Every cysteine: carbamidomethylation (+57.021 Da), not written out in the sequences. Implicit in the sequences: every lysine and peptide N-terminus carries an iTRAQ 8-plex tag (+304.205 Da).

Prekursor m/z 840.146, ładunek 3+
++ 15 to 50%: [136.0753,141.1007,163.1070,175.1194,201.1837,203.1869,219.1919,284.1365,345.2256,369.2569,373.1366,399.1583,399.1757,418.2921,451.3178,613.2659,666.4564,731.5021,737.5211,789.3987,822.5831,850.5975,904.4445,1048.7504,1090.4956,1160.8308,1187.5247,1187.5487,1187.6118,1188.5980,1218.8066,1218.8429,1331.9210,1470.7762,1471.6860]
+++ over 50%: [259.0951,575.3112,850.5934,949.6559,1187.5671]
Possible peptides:
* KLVVLGIPWDVDTEGLR, 99%
Calculated monoisotopic mass: 2517.4780 Da
Intensity explained: 52%
Backbone bonds with an ion: 12 of 16
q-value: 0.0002
Measured neutral mass: 2517.416 Da
Order taken from the database: L5-G6, V11-D12, T13-E14, G15-L16
Peaks accounted for: {"b3": 949.6559, "y10": 1187.5671, "y5": 575.3112, "y7": 789.3987, "b6": 1218.8429, "b4": 1048.7504, "b1^2+": 369.2569, "y8": 904.4445, "y1": 175.1194, "b7": 1331.9210, "b2": 850.5975, "y3": 345.2256, "b7^2+": 666.4564, "a2": 822.5831, "y9": 1090.4956, "PW internal": 284.1365, "b1": 737.5211, "PWDVD internal": 613.2659, "y13": 1470.7762}

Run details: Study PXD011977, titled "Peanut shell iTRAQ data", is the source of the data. This one is from Arachis hypogaea. Sample conditions: run type: fraction series; material: shell; extract: high-pH reversed-phase peptide fraction; itraq channels: mixed treatment conditions. Digestion protease: trypsin. Instrument for these spectra: TripleTOF 5600.